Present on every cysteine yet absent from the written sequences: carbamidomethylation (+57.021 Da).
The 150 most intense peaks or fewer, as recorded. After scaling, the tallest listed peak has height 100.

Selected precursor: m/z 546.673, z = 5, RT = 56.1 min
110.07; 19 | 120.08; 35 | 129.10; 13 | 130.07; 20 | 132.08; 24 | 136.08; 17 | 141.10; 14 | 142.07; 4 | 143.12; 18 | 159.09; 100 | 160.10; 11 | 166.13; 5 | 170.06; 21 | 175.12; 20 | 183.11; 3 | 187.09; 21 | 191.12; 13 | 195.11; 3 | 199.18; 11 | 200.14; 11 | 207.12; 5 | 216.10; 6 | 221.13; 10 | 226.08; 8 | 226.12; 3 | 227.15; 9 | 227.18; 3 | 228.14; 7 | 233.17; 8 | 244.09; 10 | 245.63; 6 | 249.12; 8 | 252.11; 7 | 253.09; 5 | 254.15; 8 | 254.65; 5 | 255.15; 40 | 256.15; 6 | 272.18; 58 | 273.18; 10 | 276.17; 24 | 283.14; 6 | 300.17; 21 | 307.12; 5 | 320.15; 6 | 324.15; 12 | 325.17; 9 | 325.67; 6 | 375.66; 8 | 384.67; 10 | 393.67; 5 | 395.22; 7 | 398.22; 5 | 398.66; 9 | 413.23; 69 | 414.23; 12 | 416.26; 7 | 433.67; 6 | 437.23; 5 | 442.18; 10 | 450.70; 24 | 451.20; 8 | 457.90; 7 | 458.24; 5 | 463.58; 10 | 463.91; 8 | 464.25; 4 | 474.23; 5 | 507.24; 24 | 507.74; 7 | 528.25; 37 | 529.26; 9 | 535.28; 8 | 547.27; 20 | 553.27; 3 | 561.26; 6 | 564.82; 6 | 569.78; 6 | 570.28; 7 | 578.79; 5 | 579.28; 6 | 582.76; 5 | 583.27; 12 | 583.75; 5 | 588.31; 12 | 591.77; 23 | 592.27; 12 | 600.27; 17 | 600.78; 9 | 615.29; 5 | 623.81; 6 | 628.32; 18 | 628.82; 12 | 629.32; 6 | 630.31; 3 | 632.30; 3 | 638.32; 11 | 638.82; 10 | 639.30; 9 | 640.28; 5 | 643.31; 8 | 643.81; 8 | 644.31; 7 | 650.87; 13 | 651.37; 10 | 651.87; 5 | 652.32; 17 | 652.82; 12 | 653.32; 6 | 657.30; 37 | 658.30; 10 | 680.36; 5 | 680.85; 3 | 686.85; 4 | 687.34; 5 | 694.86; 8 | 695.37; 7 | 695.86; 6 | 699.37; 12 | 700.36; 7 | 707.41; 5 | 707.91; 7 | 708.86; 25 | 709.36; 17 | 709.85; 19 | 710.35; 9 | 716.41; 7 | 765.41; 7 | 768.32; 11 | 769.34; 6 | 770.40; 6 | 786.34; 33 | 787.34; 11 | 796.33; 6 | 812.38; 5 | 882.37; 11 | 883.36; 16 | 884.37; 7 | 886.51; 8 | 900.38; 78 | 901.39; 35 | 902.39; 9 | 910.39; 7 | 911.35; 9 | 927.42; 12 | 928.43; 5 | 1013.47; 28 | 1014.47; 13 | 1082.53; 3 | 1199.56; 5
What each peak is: imm. H (110.07), imm. F (120.08), imm. Y (136.08), imm. W (159.09), imm. W+i (160.10), y1 (175.12), b2-H2O (195.11), LI-CO internal (199.18), y3^2 (207.12), NE-CO internal (216.10), TF-CO internal (221.13), NE-H2O internal (226.08), LI internal (227.18), IN internal (228.14), NE internal (244.09), TF internal (249.12), HN internal (252.11), DH internal (253.09), IW-CO internal (272.18), IW-CO internal+i (273.18), y2 (276.17), IW internal (300.17), y5-H2O^2 (320.15), WH internal (324.15), y6-H2O^2 (384.67), y6^2 (393.67), y3-H2O (395.22), y3 (413.23), y3+i (414.23), IWH internal (437.23), y7-NH3^2 (442.18), y7^2 (450.70), y7^2+i (451.20), y8^2 (507.24), y8^2+i (507.74), y4 (528.25), y4+i (529.26), y9-NH3^2 (591.77), y9-NH3^2+i (592.27), y9^2 (600.27), y9^2+i (600.78), b5-H2O (632.30), y5 (657.30), y5+i (658.30), y6-H2O (768.32), y6 (786.34), y6+i (787.34), y7-H2O (882.37), y7-NH3 (883.36), y7-NH3+i (884.37), y7 (900.38), y7+i (901.39), y7+2i (902.39), b7-H2O (910.39), y8 (1013.47), y8+i (1014.47), y9 (1199.56)
Possible identities:
* (ac)-GIWHNYDKTFLIWINEEDHTR, probability 0.90
Modified residues: acetylation on the N-terminus
Theoretical neutral mass: 2728.3034 Da
Backbone bonds with an ion: 9 of 20
Protein: Creatine kinase S-type, mitochondrial (CKMT2, P17540)
Precursor neutral mass: 2728.329 Da
Order taken from the database: G1-I12

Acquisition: organism=Homo sapiens. Proteins were subjected to digestion with trypsin. Fragmentation = HCD.